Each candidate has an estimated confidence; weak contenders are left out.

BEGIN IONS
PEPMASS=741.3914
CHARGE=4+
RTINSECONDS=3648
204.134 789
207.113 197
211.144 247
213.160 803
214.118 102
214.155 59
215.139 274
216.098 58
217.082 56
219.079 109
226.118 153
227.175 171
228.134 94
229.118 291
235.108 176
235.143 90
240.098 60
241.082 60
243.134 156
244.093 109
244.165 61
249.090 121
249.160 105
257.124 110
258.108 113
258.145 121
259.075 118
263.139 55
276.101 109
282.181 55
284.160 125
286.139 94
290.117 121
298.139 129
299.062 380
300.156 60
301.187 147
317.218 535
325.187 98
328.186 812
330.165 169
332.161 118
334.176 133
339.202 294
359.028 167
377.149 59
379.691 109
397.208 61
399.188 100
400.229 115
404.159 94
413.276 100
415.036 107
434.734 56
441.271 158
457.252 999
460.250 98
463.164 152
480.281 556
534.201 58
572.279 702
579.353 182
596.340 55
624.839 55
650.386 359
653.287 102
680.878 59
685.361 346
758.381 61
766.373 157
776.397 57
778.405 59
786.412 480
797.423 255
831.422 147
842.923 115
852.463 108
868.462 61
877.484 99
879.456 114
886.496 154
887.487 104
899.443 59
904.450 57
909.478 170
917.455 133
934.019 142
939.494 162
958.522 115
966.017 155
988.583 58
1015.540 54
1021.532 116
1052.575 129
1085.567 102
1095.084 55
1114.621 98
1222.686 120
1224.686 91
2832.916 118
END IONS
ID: IVDLSTM(ox)QQIDTIEHGILAAM(ox)AVYIGK, firm
Elemental formula: C130H216N32O42S2
Precursor mass error: +5.9 ppm
Matched intensity: 40%
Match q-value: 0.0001
Protein: Pantothenate synthetase (panC, C7GCJ0)
Position in protein: 244-270
Protein's organism: Roseburia intestinalis
Observed mass: 2961.536 Da
Stretches of unproven order: I1-V2, S5-Q8, D11-H15, G26-K27
Identified fragments: 204.134 [y2]; 213.160 [b2]; 290.117 [internal AAM(ox)]; 317.218 [y3]; 328.186 [b3]; 330.165 [internal IDT]; 334.176 [internal AVY]; 377.149 [internal TM(ox)Q]; 404.159 [internal M(ox)QQ]; 413.276 [a4]; 434.734 [y8++]; 441.271 [b4]; 480.281 [y4]; 579.353 [y5]; 650.386 [y6]; 758.381 [b7-H2O]; 797.423 [y7]; 868.462 [y8]; 877.484 [y17-CH4SO++]; 899.443 [b16++]; 904.450 [b8]; 909.478 [y17++]; 917.455 [y25+++]; 934.019 [y18-CH4SO++]; 939.494 [y9]; 966.017 [y18++]; 988.583 [y10-CH4SO]; 1021.532 [y19-NH3++]; 1052.575 [y10]; 1085.567 [y20-NH3++]; 1222.686 [y12]

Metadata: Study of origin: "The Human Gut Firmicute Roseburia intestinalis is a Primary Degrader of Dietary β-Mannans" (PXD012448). The sample is from Roseburia intestinalis L1-82. Sample details: strain: L1-82; genome: PRJNA30005; medium: YCFA with 0.5% glucose; time: mid-exponential phase. Enzyme: trypsin. Run on Q Exactive, fragmented with HCD.